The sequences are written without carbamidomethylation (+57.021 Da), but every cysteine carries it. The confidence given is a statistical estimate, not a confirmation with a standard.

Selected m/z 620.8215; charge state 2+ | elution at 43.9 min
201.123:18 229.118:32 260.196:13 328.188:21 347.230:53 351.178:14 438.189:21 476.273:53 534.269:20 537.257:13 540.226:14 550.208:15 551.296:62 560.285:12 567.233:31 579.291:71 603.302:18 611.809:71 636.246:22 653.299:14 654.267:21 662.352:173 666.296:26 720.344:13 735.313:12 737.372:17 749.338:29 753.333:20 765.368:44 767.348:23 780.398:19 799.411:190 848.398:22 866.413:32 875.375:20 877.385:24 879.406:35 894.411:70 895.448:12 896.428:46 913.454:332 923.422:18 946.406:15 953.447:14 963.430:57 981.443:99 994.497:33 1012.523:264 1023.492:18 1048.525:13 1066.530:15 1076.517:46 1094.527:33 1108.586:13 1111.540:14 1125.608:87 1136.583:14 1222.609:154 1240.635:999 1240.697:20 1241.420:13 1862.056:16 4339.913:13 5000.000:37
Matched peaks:
260.20 y_2
347.23 y_3
476.27 y_4
662.35 y_5
799.41 y_6
913.45 y_7
1012.52 y_8
1125.61 y_9
229.12 b_2
328.19 b_3
579.29 b_5
765.37 b_6
894.41 b_7
981.44 b_8
1094.53 b_9
895.45 y_7-H2O
896.43 y_7-NH3
1108.59 y_9-NH3
877.39 b_7-NH3
963.43 b_8-H2O
1076.52 b_9-H2O
201.12 a_2
551.30 a_5
737.37 a_6
866.41 a_7
953.45 a_8
1066.53 a_9
611.81 p-H2O^2+
1240.64 p
351.18 internal VNH
438.19 internal NHW
537.26 internal VNHW
567.23 internal NHWE
Top hit: DLVNHWESLK
Confidence: near certain
Modified residues: none
Theoretical neutral mass: 1239.6248 Da
Mass error: +2.9 ppm
Cleavages seen: 9 of 9
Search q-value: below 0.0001
Precursor neutral mass: 1239.628 Da
Stretches of unproven order: none

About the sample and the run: Organism of origin: Adineta vaga. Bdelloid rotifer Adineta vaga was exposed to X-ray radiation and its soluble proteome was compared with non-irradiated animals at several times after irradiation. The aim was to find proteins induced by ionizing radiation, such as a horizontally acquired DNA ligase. Enzyme used for proteolysis: trypsin. Spectrometer: timsTOF Pro.